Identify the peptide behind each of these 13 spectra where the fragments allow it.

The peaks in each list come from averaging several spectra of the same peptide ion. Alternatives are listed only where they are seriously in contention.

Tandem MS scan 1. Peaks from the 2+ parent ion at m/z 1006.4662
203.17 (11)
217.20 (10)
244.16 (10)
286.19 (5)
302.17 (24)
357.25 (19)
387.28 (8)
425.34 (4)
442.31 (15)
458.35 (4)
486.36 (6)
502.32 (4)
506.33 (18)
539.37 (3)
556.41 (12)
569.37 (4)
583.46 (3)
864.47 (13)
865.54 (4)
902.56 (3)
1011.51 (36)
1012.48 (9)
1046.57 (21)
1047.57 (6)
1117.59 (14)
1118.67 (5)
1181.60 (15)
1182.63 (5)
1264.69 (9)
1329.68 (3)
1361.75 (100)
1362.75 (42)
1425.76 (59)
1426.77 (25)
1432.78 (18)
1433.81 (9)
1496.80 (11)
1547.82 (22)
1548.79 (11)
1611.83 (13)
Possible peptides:
1. GIMVDAPFAVFDENPSM[Oxidation]R [0.99]
Fragment matches:
* 302.17 = b3+
* 506.33 = y4+
* 569.37 = b6-H2O+
* 864.47 = y7+
* 865.54 = y7+ 13C
* 902.56 = b9+
* 1011.51 = y8+
* 1012.48 = y8+ 13C
* 1181.60 = y10+
* 1182.63 = y10+ 13C
* 1425.76 = y12+
* 1426.77 = y12+ 13C
* 1496.80 = y13+
* 1611.83 = y14+

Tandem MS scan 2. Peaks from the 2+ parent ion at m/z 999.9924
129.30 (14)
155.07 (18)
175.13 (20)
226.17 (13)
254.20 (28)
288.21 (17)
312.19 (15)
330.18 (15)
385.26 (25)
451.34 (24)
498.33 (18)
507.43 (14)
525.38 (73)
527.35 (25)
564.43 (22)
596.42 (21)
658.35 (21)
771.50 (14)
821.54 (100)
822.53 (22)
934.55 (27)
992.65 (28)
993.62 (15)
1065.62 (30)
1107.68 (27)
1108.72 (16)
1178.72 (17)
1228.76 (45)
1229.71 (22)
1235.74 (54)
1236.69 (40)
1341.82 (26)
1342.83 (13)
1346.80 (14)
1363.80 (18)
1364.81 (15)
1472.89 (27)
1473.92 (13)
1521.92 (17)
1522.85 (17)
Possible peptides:
1. GTDPGVMIYMLPQAPGHSK [0.90]
Fragment matches:
* 129.30 = y1-H2O+
* 507.43 = y5-H2O+
* 525.38 = y5+
* 527.35 = b6+
* 596.42 = y6+
* 658.35 = b7+
* 771.50 = b8+
* 821.54 = y8+
* 822.53 = y8+ 13C
* 934.55 = b9+ or y9+
* 1065.62 = y10+ or b10+
* 1178.72 = b11+
* 1228.76 = y11+
* 1229.71 = y11+ 13C
* 1341.82 = y12+
* 1342.83 = y12+ 13C
* 1472.89 = y13+
* 1473.92 = y13+ 13C

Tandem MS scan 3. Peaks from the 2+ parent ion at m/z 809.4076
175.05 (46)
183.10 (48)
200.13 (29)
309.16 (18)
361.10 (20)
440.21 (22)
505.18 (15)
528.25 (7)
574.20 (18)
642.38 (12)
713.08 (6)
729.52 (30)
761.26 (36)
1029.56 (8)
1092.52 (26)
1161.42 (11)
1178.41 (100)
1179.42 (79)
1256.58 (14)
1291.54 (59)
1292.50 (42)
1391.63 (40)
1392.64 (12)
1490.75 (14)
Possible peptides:
1. KVVISNSEGVDEADR [0.90]
Fragment matches:
* 175.05 = y1+
* 200.13 = a2+
* 309.16 = b3-H2O+
* 361.10 = y3+
* 440.21 = b4+
* 713.08 = b14-H2O++
* 761.26 = y7+
* 1161.42 = y11-NH3+
* 1178.41 = y11+
* 1179.42 = y11+ 13C
* 1291.54 = y12+
* 1292.50 = y12+ 13C

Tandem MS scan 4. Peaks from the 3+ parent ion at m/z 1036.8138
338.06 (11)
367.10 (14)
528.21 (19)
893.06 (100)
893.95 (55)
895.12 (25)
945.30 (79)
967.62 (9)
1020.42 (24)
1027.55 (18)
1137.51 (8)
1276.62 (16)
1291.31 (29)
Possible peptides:
1. FQHDNGEGPEHGLSHFWLTDSC[Carbamidomethyl]PLTVK [0.60]
Fragment matches:
* 528.21 = b4+
* 945.30 = y25+++
* 1020.42 = y9+
* 1276.62 = b22++
* 1291.31 = y23++

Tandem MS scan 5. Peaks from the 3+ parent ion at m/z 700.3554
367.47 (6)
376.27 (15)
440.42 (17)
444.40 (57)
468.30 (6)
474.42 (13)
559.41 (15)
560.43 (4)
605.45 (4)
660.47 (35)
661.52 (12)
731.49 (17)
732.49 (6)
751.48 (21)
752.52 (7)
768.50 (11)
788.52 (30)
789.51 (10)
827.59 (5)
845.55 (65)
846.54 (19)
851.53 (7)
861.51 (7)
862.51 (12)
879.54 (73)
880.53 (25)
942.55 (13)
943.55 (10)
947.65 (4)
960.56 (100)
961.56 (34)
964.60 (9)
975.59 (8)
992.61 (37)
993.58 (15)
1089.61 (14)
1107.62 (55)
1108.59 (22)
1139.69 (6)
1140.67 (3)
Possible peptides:
1. GLLHSDQQLFN[Deamidated]GGATDGLVR [0.99]
Fragment matches:
* 376.27 = b7++
* 440.42 = b8++
* 444.40 = y4+
* 559.41 = y5+
* 560.43 = y5+ 13C
* 605.45 = b6-H2O+
* 660.47 = y6+
* 661.52 = y6+ 13C
* 731.49 = y7+
* 732.49 = y7+ 13C
* 751.48 = b7+
* 752.52 = b7+ 13C
* 788.52 = y8+
* 789.51 = y8+ 13C
* 827.59 = y9-H2O+
* 845.55 = y9+
* 846.54 = y9+ 13C
* 851.53 = a8+
* 861.51 = b8-H2O+
* 862.51 = b8-NH3+
* 879.54 = b8+
* 880.53 = b8+ 13C
* 942.55 = y10-H2O+
* 960.56 = y10+
* 961.56 = y10+ 13C
* 964.60 = a9+
* 975.59 = b9-NH3+
* 992.61 = b9+
* 993.58 = b9+ 13C
* 1089.61 = y11-H2O+
* 1107.62 = y11+
* 1108.59 = y11+ 13C
* 1139.69 = b10+
* 1140.67 = b10+ 13C

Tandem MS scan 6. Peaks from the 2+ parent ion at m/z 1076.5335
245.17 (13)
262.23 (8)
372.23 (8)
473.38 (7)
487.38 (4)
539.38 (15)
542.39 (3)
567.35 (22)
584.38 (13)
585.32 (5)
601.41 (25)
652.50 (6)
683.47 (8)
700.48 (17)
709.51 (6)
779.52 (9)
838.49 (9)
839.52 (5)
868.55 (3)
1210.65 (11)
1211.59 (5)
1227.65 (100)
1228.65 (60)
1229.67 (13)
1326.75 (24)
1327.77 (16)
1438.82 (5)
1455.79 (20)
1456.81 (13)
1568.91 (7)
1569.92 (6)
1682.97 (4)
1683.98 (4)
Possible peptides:
1. GPAPFNLEVPTYSFLEENK [0.90]
Fragment matches:
* 372.23 = y3-H2O+
* 567.35 = b6-NH3+
* 584.38 = b6+
* 585.32 = b6+ 13C
* 779.52 = y6+
* 1210.65 = y10-NH3+
* 1211.59 = y10-NH3+ 13C
* 1227.65 = y10+
* 1228.65 = y10+ 13C
* 1326.75 = y11+
* 1327.77 = y11+ 13C
* 1438.82 = y12-NH3+
* 1455.79 = y12+
* 1456.81 = y12+ 13C
* 1568.91 = y13+
* 1569.92 = y13+ 13C
* 1682.97 = y14+
* 1683.98 = y14+ 13C

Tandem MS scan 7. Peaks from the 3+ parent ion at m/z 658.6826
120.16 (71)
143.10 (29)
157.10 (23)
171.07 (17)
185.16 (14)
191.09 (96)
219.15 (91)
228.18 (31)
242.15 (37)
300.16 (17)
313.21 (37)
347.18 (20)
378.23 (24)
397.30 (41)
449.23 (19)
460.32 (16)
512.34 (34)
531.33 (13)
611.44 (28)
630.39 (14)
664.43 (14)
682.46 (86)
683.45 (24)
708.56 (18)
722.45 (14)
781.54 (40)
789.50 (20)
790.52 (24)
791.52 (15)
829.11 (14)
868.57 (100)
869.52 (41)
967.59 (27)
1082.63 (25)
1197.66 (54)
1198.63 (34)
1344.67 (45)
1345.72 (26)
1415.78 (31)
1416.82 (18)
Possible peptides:
1. FAVGALAFDDVSVAVDHLK [0.99]
Fragment matches:
* 120.16 = Imm-F
* 191.09 = a2+
* 219.15 = b2+
* 242.15 = y2-H2O+
* 300.16 = b3-H2O+
* 347.18 = a4+
* 397.30 = y3+
* 449.23 = y12+++
* 512.34 = y4+
* 531.33 = a6+
* 611.44 = y5+
* 630.39 = b7+
* 682.46 = y6+
* 683.45 = y6+ 13C
* 708.56 = y13++
* 781.54 = y7+
* 789.50 = b16++
* 829.11 = y16++
* 868.57 = y8+
* 869.52 = y8+ 13C
* 967.59 = y9+
* 1082.63 = y10+
* 1197.66 = y11+
* 1198.63 = y11+ 13C
* 1344.67 = y12+
* 1345.72 = y12+ 13C
* 1415.78 = y13+
* 1416.82 = y13+ 13C

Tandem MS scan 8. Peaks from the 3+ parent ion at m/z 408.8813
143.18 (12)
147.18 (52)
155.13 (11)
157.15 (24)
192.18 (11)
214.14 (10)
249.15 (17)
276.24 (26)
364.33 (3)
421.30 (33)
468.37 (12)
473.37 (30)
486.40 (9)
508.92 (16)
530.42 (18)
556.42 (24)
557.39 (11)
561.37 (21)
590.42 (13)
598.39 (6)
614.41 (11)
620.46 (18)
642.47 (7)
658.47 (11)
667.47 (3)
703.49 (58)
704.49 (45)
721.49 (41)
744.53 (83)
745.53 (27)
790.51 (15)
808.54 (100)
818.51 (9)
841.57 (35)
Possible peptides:
1. FATPSTM[Oxidation]KPTK [0.98]
Fragment matches:
* 147.18 = y1+
* 473.37 = y4+
* 530.42 = y10-H2O++
* 620.46 = y5+
* 721.49 = y6+
* 790.51 = y7-H2O+
* 808.54 = y7+

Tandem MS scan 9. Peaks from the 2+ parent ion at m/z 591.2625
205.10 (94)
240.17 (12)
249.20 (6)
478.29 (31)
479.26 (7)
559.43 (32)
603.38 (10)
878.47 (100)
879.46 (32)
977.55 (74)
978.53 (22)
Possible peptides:
1. GM[Oxidation]VGDVEAMEK [0.90]
Fragment matches:
* 205.10 = b2+
* 478.29 = y4+
* 479.26 = y4+ 13C
* 878.47 = y8+
* 879.46 = y8+ 13C
* 977.55 = y9+
* 978.53 = y9+ 13C

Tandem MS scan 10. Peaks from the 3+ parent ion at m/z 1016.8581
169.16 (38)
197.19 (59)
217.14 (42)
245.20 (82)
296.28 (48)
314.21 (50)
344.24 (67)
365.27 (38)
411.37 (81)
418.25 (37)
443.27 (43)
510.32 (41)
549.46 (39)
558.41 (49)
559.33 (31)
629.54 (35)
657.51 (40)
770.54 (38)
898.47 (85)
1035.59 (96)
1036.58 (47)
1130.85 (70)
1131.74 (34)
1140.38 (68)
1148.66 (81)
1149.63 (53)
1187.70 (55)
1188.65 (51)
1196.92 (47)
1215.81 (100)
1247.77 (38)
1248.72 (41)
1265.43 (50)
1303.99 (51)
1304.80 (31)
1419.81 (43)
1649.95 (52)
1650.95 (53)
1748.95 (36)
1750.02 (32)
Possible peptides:
1. FPVVDVLSSQDIVTETAVLHSFDLASMK [0.99]
Fragment matches:
* 217.14 = a2+
* 245.20 = b2+
* 344.24 = b3+
* 365.27 = y3+
* 443.27 = b4+
* 549.46 = y5+
* 558.41 = b5+
* 657.51 = b6+
* 770.54 = b7+
* 898.47 = y8+
* 1035.59 = y9+
* 1036.58 = y9+ 13C
* 1140.38 = y21++
* 1148.66 = y10+
* 1149.63 = y10+ 13C
* 1187.70 = b11+
* 1188.65 = b11+ 13C
* 1196.92 = y22++
* 1247.77 = y11+
* 1303.99 = y24++
* 1419.81 = y13+
* 1649.95 = y15+
* 1650.95 = y15+ 13C
* 1748.95 = y16+
* 1750.02 = y16+ 13C

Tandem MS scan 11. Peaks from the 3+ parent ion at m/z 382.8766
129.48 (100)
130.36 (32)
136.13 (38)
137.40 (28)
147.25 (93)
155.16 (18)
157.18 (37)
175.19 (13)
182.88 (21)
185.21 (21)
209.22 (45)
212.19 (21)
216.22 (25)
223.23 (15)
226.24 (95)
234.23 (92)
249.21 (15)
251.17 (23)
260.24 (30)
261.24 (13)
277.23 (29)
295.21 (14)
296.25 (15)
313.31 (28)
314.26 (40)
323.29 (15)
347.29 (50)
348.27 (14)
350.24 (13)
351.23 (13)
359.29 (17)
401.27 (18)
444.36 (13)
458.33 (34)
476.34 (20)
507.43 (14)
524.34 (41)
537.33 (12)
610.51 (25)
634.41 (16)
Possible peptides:
1. KPSPNFELSK [0.99]
Fragment matches:
* 147.25 = y1+
* 157.18 = b3++
* 209.22 = b2-NH3+
* 216.22 = y2-H2O+
* 226.24 = b2+
* 234.23 = y2+
* 295.21 = b3-H2O+
* 296.25 = b3-NH3+
* 313.31 = b3+
* 347.29 = y3+
* 476.34 = y4+
* 524.34 = b5+

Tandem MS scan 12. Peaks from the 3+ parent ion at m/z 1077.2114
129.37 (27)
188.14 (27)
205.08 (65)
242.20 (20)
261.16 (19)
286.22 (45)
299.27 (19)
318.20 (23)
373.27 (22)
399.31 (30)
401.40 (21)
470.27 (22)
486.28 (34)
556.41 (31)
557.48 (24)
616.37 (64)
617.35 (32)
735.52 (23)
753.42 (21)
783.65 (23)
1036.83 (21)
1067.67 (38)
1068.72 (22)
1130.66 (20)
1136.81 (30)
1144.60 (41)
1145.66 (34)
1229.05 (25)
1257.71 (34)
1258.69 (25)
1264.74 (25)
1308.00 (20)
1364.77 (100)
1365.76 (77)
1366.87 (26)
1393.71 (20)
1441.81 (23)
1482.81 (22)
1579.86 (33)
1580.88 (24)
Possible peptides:
1. GM[Oxidation]IQGISAVGAFFELLSQPSLSVQHPEENK [0.90]
Fragment matches:
* 188.14 = b2-NH3+
* 205.08 = b2+
* 261.16 = y2+
* 318.20 = b3+
* 373.27 = y3-NH3+
* 486.28 = b5-NH3+
* 616.37 = y5+ or b6+
* 753.42 = y6+
* 1067.67 = y9+
* 1068.72 = y9+ 13C
* 1130.66 = b12-H2O+
* 1229.05 = y22++
* 1308.00 = y24++ or b25++
* 1364.77 = y12+
* 1365.76 = y12+ 13C
* 1579.86 = y14+
* 1580.88 = y14+ 13C

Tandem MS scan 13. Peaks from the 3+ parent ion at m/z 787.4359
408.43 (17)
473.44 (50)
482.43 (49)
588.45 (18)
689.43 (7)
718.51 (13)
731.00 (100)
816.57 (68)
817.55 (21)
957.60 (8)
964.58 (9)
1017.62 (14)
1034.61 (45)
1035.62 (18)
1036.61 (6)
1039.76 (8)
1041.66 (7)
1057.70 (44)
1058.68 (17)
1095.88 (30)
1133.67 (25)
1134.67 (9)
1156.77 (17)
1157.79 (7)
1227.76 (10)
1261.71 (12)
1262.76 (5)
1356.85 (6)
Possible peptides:
1. GLPPNVGLQQEAVQLVEDIRGK [0.90]
Fragment matches:
* 473.44 = y4+
* 588.45 = y5+
* 731.00 = y20+++
* 816.57 = y7+
* 817.55 = y7+ 13C
* 1039.76 = y9-H2O+
* 1057.70 = y9+
* 1058.68 = y9+ 13C
* 1095.88 = y20++
* 1133.67 = b11+
* 1134.67 = b11+ 13C
* 1156.77 = y10+
* 1157.79 = y10+ 13C
* 1227.76 = y11+
* 1356.85 = y12+

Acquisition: Sample species: Zea mays. Fragmentation by HCD. Expect fragment mass errors of up to 0.5 m/z.